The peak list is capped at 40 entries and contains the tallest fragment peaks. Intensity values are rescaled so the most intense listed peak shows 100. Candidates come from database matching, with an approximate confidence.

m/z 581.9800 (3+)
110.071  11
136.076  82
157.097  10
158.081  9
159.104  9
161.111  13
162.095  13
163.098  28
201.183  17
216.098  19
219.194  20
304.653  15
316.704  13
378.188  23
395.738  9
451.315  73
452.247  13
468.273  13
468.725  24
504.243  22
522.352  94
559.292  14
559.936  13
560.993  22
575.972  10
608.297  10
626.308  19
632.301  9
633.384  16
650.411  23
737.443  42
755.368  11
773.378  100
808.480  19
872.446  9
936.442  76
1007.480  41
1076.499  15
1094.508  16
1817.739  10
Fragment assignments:
451.315  y1
522.352  y2
650.411  y3
737.443  y4
808.480  y5
452.247  b1
626.308  b3
773.378  b4
936.442  b5
1007.480  b6
1094.508  b7
633.384  y3-NH3
395.738  y5-H2O^2+
608.297  b3-H2O
755.368  b4-H2O
872.446  b5-CH4SO
1076.499  b7-H2O
575.972  precursor-H2O^3+
216.098  internal SQ
136.076  Imm-Y
ID: [+304.2054]-M[+15.9949]SSFYASQAK[+304.2054]
Assignment confidence: near certain, 99%
PTMs: an iTRAQ 8-plex tag on the N-terminus, oxidation on M1 and an iTRAQ 8-plex tag on K10
Molecular formula: C63[13C]14H122N18[15N]2O23S
Precursor mass error: +3.4 ppm
Cleavages seen: 8 of 9
Residues whose order the peaks leave open: none

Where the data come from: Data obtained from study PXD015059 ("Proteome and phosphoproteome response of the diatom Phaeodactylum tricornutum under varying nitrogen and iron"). This one is from Phaeodactylum tricornutum. Sample conditions: material: cells; fraction: fraction 4. Mass spectrometer: LTQ Orbitrap Velos.